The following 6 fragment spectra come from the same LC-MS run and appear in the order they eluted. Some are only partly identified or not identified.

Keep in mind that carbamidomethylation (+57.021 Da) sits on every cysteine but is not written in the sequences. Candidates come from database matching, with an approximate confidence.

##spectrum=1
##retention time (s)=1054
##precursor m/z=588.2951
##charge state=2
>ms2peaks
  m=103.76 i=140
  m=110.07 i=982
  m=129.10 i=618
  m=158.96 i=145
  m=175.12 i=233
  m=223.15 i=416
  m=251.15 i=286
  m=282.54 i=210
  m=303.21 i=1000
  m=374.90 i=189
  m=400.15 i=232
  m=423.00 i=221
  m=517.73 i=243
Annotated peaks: no ion series assigned
Best match: no peptide assigned
Neutral mass: 1174.576 Da

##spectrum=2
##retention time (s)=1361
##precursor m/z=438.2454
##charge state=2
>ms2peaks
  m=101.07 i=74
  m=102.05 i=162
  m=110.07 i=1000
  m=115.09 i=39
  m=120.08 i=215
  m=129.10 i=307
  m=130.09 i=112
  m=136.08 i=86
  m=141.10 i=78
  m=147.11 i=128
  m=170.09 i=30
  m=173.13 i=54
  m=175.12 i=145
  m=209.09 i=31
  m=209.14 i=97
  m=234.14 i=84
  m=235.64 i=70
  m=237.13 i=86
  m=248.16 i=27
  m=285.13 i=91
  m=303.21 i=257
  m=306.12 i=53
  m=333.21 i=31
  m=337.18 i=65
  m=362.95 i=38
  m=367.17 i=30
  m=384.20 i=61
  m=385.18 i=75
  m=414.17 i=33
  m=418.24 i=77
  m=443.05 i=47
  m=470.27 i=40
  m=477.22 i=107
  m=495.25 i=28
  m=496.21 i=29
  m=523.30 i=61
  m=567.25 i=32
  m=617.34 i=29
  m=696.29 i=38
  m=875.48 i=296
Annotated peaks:
102.05,Imm-E
129.10,y1-18
130.09,y1-17
147.11,y1
234.14,y2
333.21,y3
875.48,p
Best match: KSTEPVSK
Estimated confidence: uncertain
Neutral mass: 874.476 Da

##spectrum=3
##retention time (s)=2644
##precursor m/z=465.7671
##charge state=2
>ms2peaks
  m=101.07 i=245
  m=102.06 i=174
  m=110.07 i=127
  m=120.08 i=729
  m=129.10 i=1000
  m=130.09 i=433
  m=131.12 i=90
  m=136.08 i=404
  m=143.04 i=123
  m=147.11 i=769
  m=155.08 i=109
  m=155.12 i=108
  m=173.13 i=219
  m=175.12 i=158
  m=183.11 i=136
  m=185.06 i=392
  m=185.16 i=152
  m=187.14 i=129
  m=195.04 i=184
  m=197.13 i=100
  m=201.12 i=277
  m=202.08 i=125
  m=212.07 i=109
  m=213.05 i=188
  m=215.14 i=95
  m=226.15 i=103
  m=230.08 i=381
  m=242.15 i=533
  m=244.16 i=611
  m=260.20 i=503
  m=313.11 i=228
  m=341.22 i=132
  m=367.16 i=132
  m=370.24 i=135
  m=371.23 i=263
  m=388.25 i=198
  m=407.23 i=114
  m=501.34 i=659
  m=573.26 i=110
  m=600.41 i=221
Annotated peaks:
101.07,Imm-Q
129.10,y1-18
130.09,y1-17
147.11,y1
202.08,a2
212.07,b2-18
213.05,b2-17
230.08,b2
260.20,y2
313.11,b3-18
341.22,internal VLQ
370.24,y3-18
371.23,y3-17
388.25,y3
501.34,y4
600.41,y5
Best match: DNTVLQLK
Estimated confidence: secure
Theoretical neutral mass: 929.5182 Da
Precursor mass error: +1.6 ppm
Backbone bonds with an ion: 6 of 7
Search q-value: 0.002
Neutral mass: 929.520 Da
Stretches of unproven order: D1-N2

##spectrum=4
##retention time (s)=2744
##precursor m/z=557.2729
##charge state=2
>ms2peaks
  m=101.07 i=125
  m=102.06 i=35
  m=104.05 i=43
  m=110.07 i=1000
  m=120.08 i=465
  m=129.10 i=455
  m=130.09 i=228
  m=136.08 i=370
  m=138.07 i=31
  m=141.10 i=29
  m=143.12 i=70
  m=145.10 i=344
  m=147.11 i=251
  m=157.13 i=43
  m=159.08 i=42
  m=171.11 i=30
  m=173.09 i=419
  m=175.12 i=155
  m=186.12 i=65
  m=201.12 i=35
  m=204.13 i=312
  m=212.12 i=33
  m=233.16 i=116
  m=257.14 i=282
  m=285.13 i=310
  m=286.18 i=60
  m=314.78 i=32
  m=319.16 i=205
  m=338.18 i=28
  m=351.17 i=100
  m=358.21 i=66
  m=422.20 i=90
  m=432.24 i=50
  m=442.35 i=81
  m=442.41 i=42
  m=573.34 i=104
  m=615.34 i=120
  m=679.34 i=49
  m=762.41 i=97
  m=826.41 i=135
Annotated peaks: no ion series assigned
Best match: unknown
Neutral mass: 1112.531 Da

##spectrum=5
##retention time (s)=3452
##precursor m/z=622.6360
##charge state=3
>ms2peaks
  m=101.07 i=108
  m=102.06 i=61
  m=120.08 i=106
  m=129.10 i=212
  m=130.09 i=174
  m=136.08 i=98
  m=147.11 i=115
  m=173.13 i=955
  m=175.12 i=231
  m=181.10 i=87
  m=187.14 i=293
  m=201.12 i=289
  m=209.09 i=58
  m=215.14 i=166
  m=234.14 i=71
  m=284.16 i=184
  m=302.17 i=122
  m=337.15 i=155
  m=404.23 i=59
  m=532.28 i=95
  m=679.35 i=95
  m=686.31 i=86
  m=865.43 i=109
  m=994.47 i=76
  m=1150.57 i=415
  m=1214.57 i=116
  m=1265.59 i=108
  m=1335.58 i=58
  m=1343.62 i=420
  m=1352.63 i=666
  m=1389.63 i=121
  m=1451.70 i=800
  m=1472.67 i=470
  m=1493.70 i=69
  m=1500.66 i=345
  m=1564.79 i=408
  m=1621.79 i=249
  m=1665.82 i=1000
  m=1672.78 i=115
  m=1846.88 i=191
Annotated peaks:
129.10,y1-18
130.09,y1-17
136.08,Imm-Y
147.11,y1
234.14,y2
1265.59,y10
1451.70,b12-18
1493.70,y12
Best match: KM[+15.9949]PDLINYDISYYSK
Estimated confidence: uncertain
Neutral mass: 1864.886 Da
Looks chimeric with: SLTLVSDREWFQSAAR [z=3] - y1 175.12, b2 201.12, b3 302.17, y4 404.23, y5 532.28, y6 679.35, y7 865.43, y9 1150.57, y11 1352.63, y13 1564.79, y14 1665.82

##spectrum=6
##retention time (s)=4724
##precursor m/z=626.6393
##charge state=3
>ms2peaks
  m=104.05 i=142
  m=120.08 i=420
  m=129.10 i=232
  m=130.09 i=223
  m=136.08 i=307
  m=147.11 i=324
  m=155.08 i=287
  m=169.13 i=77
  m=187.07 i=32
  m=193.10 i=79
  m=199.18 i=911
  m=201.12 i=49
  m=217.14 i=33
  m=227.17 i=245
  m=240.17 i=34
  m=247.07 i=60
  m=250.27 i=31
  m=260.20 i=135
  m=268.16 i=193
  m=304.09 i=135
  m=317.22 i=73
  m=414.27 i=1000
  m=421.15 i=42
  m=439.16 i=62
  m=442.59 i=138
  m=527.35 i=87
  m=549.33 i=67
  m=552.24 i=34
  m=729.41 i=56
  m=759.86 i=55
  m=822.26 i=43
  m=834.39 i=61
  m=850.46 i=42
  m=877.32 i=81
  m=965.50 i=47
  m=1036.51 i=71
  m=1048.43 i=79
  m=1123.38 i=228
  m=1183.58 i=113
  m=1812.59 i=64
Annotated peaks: no ion series assigned
Best match: unknown
Neutral mass: 1876.896 Da

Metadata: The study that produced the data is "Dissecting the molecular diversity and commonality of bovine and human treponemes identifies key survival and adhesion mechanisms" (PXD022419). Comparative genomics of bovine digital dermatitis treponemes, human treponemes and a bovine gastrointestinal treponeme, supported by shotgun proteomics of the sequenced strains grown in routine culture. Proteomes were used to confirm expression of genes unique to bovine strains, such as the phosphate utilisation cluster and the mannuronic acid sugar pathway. Sample conditions: material: cell pellet. Proteins were digested with trypsin. Instrument of acquisition: Q Exactive.